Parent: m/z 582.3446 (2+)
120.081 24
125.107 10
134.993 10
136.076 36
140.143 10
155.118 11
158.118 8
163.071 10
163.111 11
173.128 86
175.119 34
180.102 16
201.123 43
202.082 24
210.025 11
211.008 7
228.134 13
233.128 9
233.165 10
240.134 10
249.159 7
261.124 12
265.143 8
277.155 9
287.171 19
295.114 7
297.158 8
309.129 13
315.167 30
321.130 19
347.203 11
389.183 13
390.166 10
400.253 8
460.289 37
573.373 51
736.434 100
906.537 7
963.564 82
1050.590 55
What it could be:
#1 LSGGLYIITAR (very strong, 99%)
Mods: none
Formula: C53H90N14O15
Theoretical neutral mass: 1162.6710 Da
Backbone bonds with an ion: 9 of 10
Order not shown by the fragments: T9-A10
Identified fragments:
  136.076 Y immonium
  173.128 a_2
  175.119 y_1
  201.123 b_2
  202.082 int. SGG
  228.134 int. GGL
  240.134 b_3-18
  249.159 int. LY-28
  277.155 int. LY
  287.171 a_4
  297.158 b_4-18
  315.167 b_4
  347.203 y_3
  460.289 y_4
  573.373 y_5
  736.434 y_6
  906.537 y_8
  963.564 y_9
  1050.590 y_10

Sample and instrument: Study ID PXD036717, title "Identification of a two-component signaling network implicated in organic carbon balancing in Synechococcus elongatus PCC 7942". Sample origin: Synechococcus elongatus PCC 7942 = FACHB-805. Sample conditions: strain: PCC 7942; material: cells; genotype: sucrose export strain (CscB-SPS); extract: streptavidin-enriched biotinylated proteins; comparison: ManS-APEX2 bait versus parent strain without fusion. Proteolytic enzyme: trypsin. MS instrument: Q Exactive. These are deconvoluted peaks, so an ion of higher charge, the precursor included, can appear at its 1+ m/z.